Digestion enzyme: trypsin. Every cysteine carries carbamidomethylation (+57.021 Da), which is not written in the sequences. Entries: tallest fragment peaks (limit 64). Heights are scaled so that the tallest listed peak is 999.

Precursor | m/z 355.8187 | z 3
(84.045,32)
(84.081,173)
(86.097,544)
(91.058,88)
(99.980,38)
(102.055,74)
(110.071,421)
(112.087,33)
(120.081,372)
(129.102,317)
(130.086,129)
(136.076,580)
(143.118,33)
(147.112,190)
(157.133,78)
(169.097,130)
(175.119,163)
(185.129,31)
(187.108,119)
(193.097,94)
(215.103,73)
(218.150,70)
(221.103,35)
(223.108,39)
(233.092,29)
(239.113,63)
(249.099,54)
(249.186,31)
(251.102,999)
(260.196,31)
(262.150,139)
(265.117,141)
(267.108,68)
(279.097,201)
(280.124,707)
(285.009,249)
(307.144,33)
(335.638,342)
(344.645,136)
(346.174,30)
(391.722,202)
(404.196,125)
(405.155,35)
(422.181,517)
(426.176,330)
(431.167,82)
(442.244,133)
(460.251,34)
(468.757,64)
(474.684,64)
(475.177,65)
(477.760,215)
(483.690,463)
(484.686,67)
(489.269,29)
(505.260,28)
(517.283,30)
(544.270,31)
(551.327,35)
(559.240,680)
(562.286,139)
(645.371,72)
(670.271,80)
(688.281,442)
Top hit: VDYEHCSR - 99%
Modifications: only the fixed ones
Backbone bonds with an ion: 7 of 7
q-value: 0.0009
From protein: Chymotrypsin-like elastase family member 3B (CELA3B, P08861)
Precursor neutral mass: 1064.434 Da
Stretches of unproven order: none
Interpreted peaks: 84.045 (immonium E-H2O) | 102.055 (immonium E) | 110.071 (immonium H) | 112.087 (immonium R-NH3) | 136.076 (immonium Y) | 175.119 (y1+) | 187.108 (a2+) | 215.103 (b2+) | 239.113 (internal EH-CO) | 249.099 (internal EH-H2O) | 251.102 (internal DY-CO) | 262.150 (y2+) | 267.108 (internal EH) | 279.097 (internal DY) | 280.124 (y4++) | 335.638 (y5-H2O++) | 344.645 (y5++) | 405.155 (y3-NH3+) | 422.181 (y3+) | 426.176 (y6++) | 474.684 (y7-H2O++) | 475.177 (y7-NH3++) | 483.690 (y7++) | 559.240 (y4+) | 670.271 (y5-H2O+) | 688.281 (y5+)